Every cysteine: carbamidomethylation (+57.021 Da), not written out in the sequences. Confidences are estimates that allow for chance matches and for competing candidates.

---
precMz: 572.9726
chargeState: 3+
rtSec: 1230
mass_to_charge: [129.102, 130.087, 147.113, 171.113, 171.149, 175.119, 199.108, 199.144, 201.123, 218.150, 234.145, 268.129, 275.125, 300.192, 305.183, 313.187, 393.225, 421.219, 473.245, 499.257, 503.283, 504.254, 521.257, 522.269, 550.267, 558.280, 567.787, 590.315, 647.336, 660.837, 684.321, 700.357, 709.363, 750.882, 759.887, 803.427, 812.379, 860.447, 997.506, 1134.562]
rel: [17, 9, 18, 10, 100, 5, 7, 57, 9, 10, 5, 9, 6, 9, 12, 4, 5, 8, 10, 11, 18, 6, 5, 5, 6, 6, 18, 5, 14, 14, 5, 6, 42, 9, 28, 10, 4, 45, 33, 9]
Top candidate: VVTPSVHHGGVGSPTSAK (99%)
Chemical formula: C74H121N23O24; Calculated monoisotopic mass: 1715.8955 Da; Error: +0.3 ppm; Backbone bonds with an ion: 13 of 17; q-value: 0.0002; From protein: Acyl-coenzyme A thioesterase 11 (ACOT11, A0A671XTR2); Position in protein: 463-480; Organism: Sparus aurata; Precursor neutral mass: 1715.896 Da
Annotated peaks: y1-H2O 129.102, y1-NH3 130.087, y1 147.113, internal TP-CO 171.113, a2 171.149, internal TP 199.108, b2 199.144, y2-NH3 201.123, y2 218.150, internal HH 275.125, b3 300.192, y3 305.183, internal PSVH 421.219, y15³⁺ 473.245, y11²⁺ 499.257, y5 503.283, internal PSVHH 558.280, y12²⁺ 567.787, y6 590.315, y7 647.336, y14²⁺ 660.837, y15-H2O²⁺ 700.357, y15²⁺ 709.363, y16-H2O²⁺ 750.882, y16²⁺ 759.887, y9 803.427, y10 860.447, y11 997.506, y12 1134.562

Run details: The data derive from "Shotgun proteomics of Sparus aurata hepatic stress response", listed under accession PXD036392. The sample was prepared from Sparus aurata. Cleaved with trypsin. Spectra from Q Exactive.